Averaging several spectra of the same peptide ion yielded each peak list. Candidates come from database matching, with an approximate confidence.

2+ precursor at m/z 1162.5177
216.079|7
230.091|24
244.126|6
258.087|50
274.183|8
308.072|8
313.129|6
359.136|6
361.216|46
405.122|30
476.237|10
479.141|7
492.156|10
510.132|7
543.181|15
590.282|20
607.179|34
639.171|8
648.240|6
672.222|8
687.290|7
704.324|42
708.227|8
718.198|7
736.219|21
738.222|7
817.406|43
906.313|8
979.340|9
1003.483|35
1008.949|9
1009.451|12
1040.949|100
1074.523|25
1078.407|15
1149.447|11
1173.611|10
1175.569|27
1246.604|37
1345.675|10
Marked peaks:
- 1040.949: y_18^2
- 258.087: PC(+57.02) internal
- 361.216: y_3
- 817.406: y_7
- 704.324: y_6
- 1246.604: y_11
- 1003.483: y_8
- 607.179: PC(+57.02)M(+15.99)SD internal
- 405.122: PC(+57.02)M(+15.99) internal
- 1175.569: y_10
- 1074.523: y_9
- 230.091: PC(+57.02)-28 internal
- 736.219: PC(+57.02)M(+15.99)SDE internal
- 590.282: y_5
- 1078.407: b_10
- 1009.451: y_18-64^2 isotope
- 1149.447: b_11
- 492.156: PC(+57.02)M(+15.99)S internal
- 1345.675: y_12
- 476.237: y_4
- 1008.949: y_18-64^2
- 979.340: b_9
- 274.183: y_2
- 308.072: C(+57.02)M(+15.99) internal
- 510.132: C(+57.02)M(+15.99)SD internal
- 479.141: M(+15.99)SDE internal
- 244.126: b_3
- 648.240: b_6
Hits:
1. SGVPC(+57.02)M(+15.99)SDEVATAWLNNN(+0.98)SVR | 0.98
Elemental formula: C95H150N28O36S2
Intensity explained: 87%
Cleavages seen: 13 of 20

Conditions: This sample is of Zea mays origin. MS2 fragmentation method: CID.